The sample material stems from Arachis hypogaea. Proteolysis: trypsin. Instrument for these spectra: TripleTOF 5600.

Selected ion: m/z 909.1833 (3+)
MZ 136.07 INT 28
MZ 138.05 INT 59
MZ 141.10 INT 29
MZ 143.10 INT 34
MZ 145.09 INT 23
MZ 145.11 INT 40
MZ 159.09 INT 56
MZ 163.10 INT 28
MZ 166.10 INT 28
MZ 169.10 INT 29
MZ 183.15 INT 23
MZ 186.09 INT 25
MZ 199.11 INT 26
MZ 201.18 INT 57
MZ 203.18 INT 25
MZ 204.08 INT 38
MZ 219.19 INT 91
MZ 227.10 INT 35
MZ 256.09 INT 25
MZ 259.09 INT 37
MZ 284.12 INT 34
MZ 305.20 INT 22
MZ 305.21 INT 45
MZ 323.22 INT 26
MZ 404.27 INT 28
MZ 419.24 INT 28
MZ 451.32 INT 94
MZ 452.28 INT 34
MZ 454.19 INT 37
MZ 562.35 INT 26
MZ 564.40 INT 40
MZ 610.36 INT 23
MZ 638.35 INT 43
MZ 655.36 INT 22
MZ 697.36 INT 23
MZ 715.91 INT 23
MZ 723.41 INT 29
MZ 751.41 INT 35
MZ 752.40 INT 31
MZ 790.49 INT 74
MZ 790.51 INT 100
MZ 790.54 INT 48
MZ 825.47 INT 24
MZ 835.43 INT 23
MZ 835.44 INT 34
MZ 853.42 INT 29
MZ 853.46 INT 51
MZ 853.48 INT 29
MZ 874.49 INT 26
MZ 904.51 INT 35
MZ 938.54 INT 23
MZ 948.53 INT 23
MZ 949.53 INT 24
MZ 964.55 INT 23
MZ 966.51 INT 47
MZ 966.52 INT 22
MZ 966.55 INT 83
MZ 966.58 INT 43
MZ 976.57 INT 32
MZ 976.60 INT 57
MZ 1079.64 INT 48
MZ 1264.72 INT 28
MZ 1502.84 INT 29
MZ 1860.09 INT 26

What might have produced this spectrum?
1. (itraq8)-FGENTIIANIDTGVWPELK(itraq8) 99%

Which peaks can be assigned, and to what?
451.32 y1 | 790.49 y4 | 305.21 cleaved tag | 638.35 b3 | 564.40 y2 | 452.28 b1 | 976.57 y5 | 752.40 b4 | 853.42 b5 | 949.53 b6-H2O M+1 | 948.53 b6-H2O | 835.43 b5-H2O | 610.36 a3 | 966.52 b6

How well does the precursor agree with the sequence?
+12.2 ppm, based on a calculated m/z of 909.1722.

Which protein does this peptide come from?
Subtilisin-like protease (Ahy_A04g017849, A0A445DC80), residues 143 to 161.

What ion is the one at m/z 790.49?
It is y4 at m/z 790.49: the last 4 residues (PELK), charge 1+.